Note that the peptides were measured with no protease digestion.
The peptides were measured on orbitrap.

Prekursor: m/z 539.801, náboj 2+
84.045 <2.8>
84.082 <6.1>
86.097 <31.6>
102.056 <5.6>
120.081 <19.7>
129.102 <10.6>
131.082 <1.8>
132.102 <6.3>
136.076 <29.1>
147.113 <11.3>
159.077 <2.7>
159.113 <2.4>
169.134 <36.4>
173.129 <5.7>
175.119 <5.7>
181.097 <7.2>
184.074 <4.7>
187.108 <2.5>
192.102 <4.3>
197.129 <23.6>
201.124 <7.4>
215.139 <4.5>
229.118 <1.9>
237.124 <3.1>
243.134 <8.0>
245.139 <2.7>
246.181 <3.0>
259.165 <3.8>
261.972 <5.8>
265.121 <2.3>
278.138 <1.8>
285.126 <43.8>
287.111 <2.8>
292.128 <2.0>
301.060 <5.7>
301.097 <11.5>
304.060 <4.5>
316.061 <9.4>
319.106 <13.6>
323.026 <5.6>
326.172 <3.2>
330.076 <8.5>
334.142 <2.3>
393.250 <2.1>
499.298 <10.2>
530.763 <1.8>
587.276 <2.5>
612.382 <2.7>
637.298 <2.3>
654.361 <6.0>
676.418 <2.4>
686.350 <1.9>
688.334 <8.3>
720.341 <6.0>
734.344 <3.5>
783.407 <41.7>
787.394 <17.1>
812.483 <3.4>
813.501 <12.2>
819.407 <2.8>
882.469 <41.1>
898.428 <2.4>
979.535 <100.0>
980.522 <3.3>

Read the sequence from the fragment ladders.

From precursor m/z 539.801 and charge 2+, the neutral mass comes to 1077.587 Da.

From the C-terminus, the y series, with water plus one proton (19.018) as its origin:
y1 147.113: +128.095 = K
y2 246.181: +99.068 = V
y3 393.250: +147.069 = F
y5 654.361: +261.111 = a gap that may be F + N (this step gives no order)
y6 783.407: +129.046 = E
y7 882.469: +99.062 = V
y8 979.535: +97.066 = P
What remains between the final y ion and the whole peptide (MH+)? 99.06 = V

For the b series, read from the N-terminus and start from a proton (1.007):
b2 197.129: +196.122 = a gap that may be P + V (this step gives no order)
b 686.350: +489.221 = an unresolved gap
Difference between MH+ less water and the last b ion: 374.23 = an unresolved gap

Combined: VPVE[gap 261.111]FVK. These steps give only the mass of each gap.

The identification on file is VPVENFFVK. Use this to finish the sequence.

261.111 Da is NF, whose residues add up to 261.111.
Whole peptide: calculated 1077.586 Da, measured 1077.587.

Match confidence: 99%
Annotated peaks:
| m/z | ion |
|---|---|
| 979.535 | y8+ |
| 783.407 | y6+ |
| 882.469 | y7+ |
| 169.134 | a2+ |
| 197.129 | b2+ |
| 120.081 | immonium F |
| 147.113 | y1+ |
| 129.102 | y1-H2O+ |
| 201.124 | int VE-CO |
| 84.082 | immonium K-NH3 |
| 654.361 | y5+ |
| 102.056 | immonium E |
| 326.172 | int PVE |
| 246.181 | y2+ |
| 84.045 | immonium E-H2O |
| 393.250 | y3+ |
| 686.350 | b6+ |
| 229.118 | int VE |